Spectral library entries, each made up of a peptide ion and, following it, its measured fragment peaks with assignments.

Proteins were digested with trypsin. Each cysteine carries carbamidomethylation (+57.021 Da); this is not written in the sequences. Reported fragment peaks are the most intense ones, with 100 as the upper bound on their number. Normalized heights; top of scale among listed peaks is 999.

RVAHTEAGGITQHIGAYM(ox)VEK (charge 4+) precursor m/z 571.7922
171.113	218	?
183.076	69	?
199.181	103	?
200.103	71	?
203.104	72	?
212.103	76	?
213.087	75	?
218.642	78	?
230.115	60	?
232.640	73	b4^2
237.123	999	?
239.114	79	?
242.151	65	?
257.160	80	?
258.145	294	y2-H2O
260.162	62	?
261.156	105	?
265.118	202	?
267.116	291	?
270.108	226	?
275.171	71	?
276.155	63	y2
296.144	58	?
299.171	245	?
307.902	62	?
323.133	73	?
324.682	63	?
327.213	139	b3
329.183	66	?
342.146	72	?
347.685	298	b6^2
360.222	75	?
375.219	77	y3
383.202	117	b7^2
384.149	91	?
406.371	59	?
436.279	112	a4
440.224	125	b9^2
440.729	129	b9^2 iso1
444.571	63	?
460.249	297	?
464.275	454	b4
468.246	90	?
473.309	69	?
484.756	117	?
485.264	256	?
502.302	91	?
508.269	317	?
510.258	65	?
534.221	76	?
535.282	130	?
538.290	214	b11-H2O^2
547.295	86	b11^2
555.804	80	?
574.336	85	?
592.316	290	?
611.325	80	b12^2
615.381	77	?
617.210	267	?
621.247	84	?
627.837	296	?
649.286	95	?
669.295	86	?
670.852	133	b13-H2O^2
671.358	390	?
677.287	72	?
685.321	84	y5
694.373	76	b6
702.392	86	?
703.389	251	?
706.372	335	?
706.875	821	?
707.863	184	?
715.426	89	?
735.287	86	?
736.290	92	?
749.382	567	y7-CH4SO
759.437	973	?
762.381	486	?
762.892	243	?
765.403	99	b7
770.901	80	?
771.408	207	?
813.388	677	y7
829.291	394	?
830.440	110	?
831.445	275	?
862.468	232	y8-CH4SO
870.475	264	?
879.447	104	b9
888.501	94	?
926.471	296	y8
944.554	70	?
952.481	87	?
967.484	121	?
969.502	218	?
1069.554	228	?
1070.544	214	?
1818.630	81	?
2303.396	84	?
P(correct): 0.98

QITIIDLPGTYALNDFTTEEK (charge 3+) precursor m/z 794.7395
86.095	446	Imm-L/I
120.078	172	?
136.070	691	?
185.088	152	?
187.137	176	?
198.090	153	?
207.104	152	?
214.149	525	?
228.127	320	?
229.122	152	?
230.069	142	?
235.102	182	?
237.121	182	?
238.110	454	?
242.144	455	?
244.161	245	?
256.122	223	?
258.139	326	?
276.149	308	?
284.191	145	?
325.181	338	b3-H2O
326.166	334	b3-NH3
342.199	255	?
343.145	208	?
343.194	154	b3
355.103	170	?
357.185	152	?
387.185	227	y3-H2O
391.193	172	?
405.193	251	y3
411.243	151	?
421.239	177	?
425.235	203	?
438.268	247	b4-H2O
439.239	154	?
439.256	336	b4-NH3
443.245	328	?
445.191	165	?
447.186	142	?
457.275	162	?
461.185	140	int. TTEE
472.203	182	?
475.231	142	?
490.220	193	?
506.235	246	?
506.251	381	y4
538.312	215	?
552.345	182	b5-NH3
553.289	165	?
556.333	165	?
569.361	175	b5
607.284	320	y5
607.303	371	?
638.364	160	?
651.383	152	?
666.374	766	b6-H2O
667.392	296	?
684.396	644	b6
701.335	142	?
722.373	203	?
754.346	255	?
754.374	490	y6
779.464	492	b7-H2O
780.442	197	b7-NH3
780.485	144	?
786.364	172	?
797.475	616	b7
832.368	155	?
835.452	172	?
854.429	172	?
869.394	647	y7
925.384	237	?
937.391	245	?
966.411	304	y8-NH3
983.385	164	?
983.416	590	?
983.445	999	y8
983.463	257	?
1016.609	140	?
1034.561	174	?
1034.618	154	?
1035.605	203	?
1053.592	198	?
1078.509	286	y9-H2O
1096.508	631	y9
1096.538	517	?
1096.575	243	?
1139.652	142	?
1140.627	182	?
1167.563	839	y10
1167.603	263	?
1238.670	162	?
1330.604	334	y11
1330.657	297	?
1488.712	182	y13
1544.632	209	?
1561.668	162	?
1568.727	221	y14-NH3
1586.739	243	?
1861.117	223	?
P(correct): 0.99